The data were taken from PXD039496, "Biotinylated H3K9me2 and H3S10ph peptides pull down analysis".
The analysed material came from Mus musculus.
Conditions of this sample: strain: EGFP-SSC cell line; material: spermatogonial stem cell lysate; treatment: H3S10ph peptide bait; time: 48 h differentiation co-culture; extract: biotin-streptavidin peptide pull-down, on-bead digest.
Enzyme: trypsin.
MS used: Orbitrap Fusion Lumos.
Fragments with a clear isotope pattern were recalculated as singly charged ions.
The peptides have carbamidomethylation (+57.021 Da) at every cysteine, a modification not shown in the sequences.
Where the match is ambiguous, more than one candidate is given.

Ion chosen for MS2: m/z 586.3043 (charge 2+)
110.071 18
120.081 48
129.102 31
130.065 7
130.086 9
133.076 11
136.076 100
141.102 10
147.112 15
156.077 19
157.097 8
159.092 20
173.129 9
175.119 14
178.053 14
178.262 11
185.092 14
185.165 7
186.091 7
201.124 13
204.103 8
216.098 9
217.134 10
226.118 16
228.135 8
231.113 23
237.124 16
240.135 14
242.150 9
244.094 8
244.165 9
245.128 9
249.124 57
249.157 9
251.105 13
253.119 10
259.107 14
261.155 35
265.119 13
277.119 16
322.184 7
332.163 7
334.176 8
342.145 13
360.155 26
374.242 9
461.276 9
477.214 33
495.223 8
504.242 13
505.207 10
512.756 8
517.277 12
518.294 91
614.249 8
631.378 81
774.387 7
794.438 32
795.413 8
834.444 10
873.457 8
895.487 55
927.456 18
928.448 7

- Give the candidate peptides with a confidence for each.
  EFTYIGSLNK
Confidence in the match: 99%

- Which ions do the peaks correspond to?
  [(147.11, "y1"), (261.16, "y2"), (374.24, "y3"), (461.28, "y4"), (518.29, "y5"), (631.38, "y6"), (794.44, "y7"), (895.49, "y8"), (277.12, "b2"), (129.10, "y1-H2O"), (130.09, "y1-NH3"), (259.11, "b2-H2O"), (360.16, "b3-H2O"), (249.12, "a2"), (173.13, "int SL-CO"), (201.12, "int SL"), (228.14, "int LN"), (237.12, "int TY-CO"), (265.12, "int TY"), (334.18, "int YIG"), (120.08, "imm F"), (136.08, "imm Y")]

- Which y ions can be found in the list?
  y1, y2, y3, y4, y5, y6, y7 and y8.

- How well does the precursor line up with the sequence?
  The expected m/z is 586.3033, making the error +1.7 ppm.